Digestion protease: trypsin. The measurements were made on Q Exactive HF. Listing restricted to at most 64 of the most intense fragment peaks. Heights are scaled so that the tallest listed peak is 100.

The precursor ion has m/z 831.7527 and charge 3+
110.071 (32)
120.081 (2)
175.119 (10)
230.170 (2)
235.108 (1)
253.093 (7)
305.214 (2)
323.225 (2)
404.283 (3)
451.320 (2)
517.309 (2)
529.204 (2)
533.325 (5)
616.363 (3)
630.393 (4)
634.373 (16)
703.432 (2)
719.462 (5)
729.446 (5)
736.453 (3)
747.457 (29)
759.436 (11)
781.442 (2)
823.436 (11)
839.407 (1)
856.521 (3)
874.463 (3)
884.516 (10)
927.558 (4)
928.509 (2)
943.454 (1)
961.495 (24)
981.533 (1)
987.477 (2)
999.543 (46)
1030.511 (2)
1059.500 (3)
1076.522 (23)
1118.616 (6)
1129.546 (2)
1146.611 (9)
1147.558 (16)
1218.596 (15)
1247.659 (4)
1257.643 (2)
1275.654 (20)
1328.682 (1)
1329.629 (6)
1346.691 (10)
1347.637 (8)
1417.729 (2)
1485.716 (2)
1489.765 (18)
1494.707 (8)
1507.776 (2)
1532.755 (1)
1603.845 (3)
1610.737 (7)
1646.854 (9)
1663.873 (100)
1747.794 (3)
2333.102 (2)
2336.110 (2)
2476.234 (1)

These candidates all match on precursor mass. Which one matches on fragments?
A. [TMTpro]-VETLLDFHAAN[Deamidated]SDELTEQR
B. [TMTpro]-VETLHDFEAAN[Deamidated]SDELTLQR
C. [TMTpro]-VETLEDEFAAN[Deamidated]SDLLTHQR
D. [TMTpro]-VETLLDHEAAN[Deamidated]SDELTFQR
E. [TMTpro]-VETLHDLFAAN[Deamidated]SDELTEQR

Answer: B

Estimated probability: 0.99
Peak identities:
175.119: y1
517.309: y4
630.393: y5
759.436: y6
874.463: y7
961.495: y8
1076.522: y9
1147.558: y10
1218.596: y11
1347.637: y12
1494.707: y13
404.283: b1
533.325: b2
634.373: b3
747.457: b4
884.516: b5
999.543: b6
1146.611: b7
1275.654: b8
1346.691: b9
1417.729: b10
1532.755: b11
1059.500: y9-17
1129.546: y10-18
1329.629: y12-18
616.363: b3-18
729.446: b4-18
981.533: b6-18
1257.643: b8-18
1328.682: b9-18
719.462: a4
856.521: a5
1118.616: a7
1247.659: a8
253.093: internal HD
529.204: internal HDFE
110.071: immonium H
120.081: immonium F
305.214: cleaved tag